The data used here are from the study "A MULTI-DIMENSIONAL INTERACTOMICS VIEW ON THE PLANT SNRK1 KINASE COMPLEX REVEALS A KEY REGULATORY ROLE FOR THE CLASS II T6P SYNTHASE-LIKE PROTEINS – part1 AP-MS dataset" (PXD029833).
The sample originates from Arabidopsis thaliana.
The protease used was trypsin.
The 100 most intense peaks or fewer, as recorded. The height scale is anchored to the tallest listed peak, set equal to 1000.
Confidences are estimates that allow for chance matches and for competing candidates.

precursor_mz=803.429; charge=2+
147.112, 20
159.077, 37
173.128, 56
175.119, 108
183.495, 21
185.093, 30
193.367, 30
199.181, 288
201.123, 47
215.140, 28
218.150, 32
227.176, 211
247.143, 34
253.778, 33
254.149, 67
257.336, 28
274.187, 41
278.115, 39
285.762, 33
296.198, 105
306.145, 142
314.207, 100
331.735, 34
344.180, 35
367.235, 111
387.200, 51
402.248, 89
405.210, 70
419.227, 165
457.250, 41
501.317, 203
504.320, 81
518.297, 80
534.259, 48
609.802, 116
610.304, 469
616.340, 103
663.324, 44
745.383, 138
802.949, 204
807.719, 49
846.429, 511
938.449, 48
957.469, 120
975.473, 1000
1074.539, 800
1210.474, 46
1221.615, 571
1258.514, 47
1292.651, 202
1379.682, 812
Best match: ILSAFVETEDVQVR 99%
Mods: none
Molecular formula: C71H116N18O24
Theoretical neutral mass: 1604.8410 Da
Explained intensity: 77%
Bond coverage: 12 of 13
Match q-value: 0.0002
Measured neutral mass: 1604.843 Da
Order not fixed by the main ion series: none
Matched peaks: 975.473 [y8], 1379.682 [y12], 1074.539 [y9], 1221.615 [y10], 846.429 [y7], 199.181 [a2], 227.176 [b2], 501.317 [y4], 1292.651 [y11], 419.227 [int(LSAF)], 306.145 [int(SAF)], 745.383 [y6], 957.469 [y8-18], 367.235 [b4-18], 175.119 [y1], 296.198 [b3-18], 616.340 [y5], 314.207 [b3], 402.248 [y3], 173.128 [int(LS-28)], 201.123 [int(LS)], 274.187 [y2], 159.077 [int(SA)], 247.143 [int(FV)]